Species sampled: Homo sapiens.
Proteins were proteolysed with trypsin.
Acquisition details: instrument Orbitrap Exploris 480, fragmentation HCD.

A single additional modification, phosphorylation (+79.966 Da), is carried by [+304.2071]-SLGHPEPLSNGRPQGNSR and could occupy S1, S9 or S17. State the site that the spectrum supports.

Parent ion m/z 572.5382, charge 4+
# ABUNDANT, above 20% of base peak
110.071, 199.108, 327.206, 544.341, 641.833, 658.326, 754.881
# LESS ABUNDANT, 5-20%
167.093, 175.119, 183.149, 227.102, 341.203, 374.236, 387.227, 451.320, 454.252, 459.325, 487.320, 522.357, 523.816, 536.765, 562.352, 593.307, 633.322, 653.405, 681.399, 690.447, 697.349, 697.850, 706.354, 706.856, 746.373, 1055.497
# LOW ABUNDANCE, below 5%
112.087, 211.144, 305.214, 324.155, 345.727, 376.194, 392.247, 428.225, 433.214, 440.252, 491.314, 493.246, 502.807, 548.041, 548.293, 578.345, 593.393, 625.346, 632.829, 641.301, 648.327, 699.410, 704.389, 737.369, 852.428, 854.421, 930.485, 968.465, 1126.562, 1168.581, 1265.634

With the modification on S1 there is a fit to y10(2+) at 536.765, y12(2+) at 641.833 and y14(2+) at 754.881; with it on S9 there is not. The evidence from y12(2+) at 641.833, y6 at 658.326 and y14(2+) at 754.881 fits S1 and not S17. The location is S1: [+304.2071]-S[+79.9663]LGHPEPLSNGRPQGNSR.

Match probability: 0.99
What each peak is: {"110.071": "immonium H", "112.087": "immonium R-17", "175.119": "y1", "183.149": "int. PL-28", "199.108": "int. PE-28", "211.144": "int. PL", "227.102": "int. PE", "305.214": "tag ion", "324.155": "int. PEP", "341.203": "b4-98(2+)", "376.194": "y3", "428.225": "y12(3+)", "433.214": "y4", "454.252": "b6-98(2+)", "487.320": "b2-98", "493.246": "y9(2+)", "536.765": "y10(2+)", "544.341": "b3-98", "548.041": "parent-98(4+)", "548.293": "parent-98(4+)+i", "593.307": "y11(2+)", "632.829": "y12-18(2+)", "633.322": "y12-17(2+)", "641.301": "y6-17", "641.833": "y12(2+)", "658.326": "y6", "681.399": "b4-98", "697.349": "y13-18(2+)", "697.850": "y13-18(2+)+i", "706.354": "y13(2+)", "706.856": "y13(2+)+i", "746.373": "y14-17(2+)", "754.881": "y14(2+)", "854.421": "y8-17", "968.465": "y9-17", "1055.497": "y10-17", "1168.581": "y11-17", "1265.634": "y12-17"}